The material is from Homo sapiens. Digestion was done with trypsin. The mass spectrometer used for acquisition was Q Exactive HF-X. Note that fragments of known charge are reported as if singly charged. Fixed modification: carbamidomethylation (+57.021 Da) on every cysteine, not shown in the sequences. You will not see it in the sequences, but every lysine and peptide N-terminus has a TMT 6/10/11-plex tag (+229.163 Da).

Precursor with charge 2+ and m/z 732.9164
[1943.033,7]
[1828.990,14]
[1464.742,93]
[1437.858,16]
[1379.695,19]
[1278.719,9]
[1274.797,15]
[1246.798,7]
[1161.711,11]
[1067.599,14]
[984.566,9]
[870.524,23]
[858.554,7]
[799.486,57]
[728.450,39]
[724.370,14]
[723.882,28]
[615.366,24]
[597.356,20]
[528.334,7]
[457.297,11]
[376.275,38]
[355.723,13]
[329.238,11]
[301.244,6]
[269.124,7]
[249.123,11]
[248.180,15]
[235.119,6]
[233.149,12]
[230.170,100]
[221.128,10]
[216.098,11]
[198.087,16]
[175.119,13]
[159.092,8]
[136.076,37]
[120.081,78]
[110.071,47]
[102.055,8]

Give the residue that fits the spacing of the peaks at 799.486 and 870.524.
It works out to 71.038, which fits alanine (A) (residue mass 71.037).

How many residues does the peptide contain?
Number of residues: 12.

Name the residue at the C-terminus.
It is leucine or isoleucine (L/I).

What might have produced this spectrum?
1. VQASLAANTFTI	99%

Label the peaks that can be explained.
230.170 = intact tag | 120.081 = immonium F | 799.486 = b6 | 728.450 = b5 | 615.366 = b4 | 870.524 = b7 | 597.356 = b4-H2O | 1067.599 = b9-H2O | 233.149 = y2 | 329.238 = b1 | 457.297 = b2 | 984.566 = b8 | 528.334 = b3 | 301.244 = a1

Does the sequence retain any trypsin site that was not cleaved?
Zero.

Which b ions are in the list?
b1, b2, b3, b4, b5, b6, b7 and b8.

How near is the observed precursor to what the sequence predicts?
The m/z calculates to 732.9166, so the error is -0.3 ppm.

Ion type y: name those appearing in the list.
y2.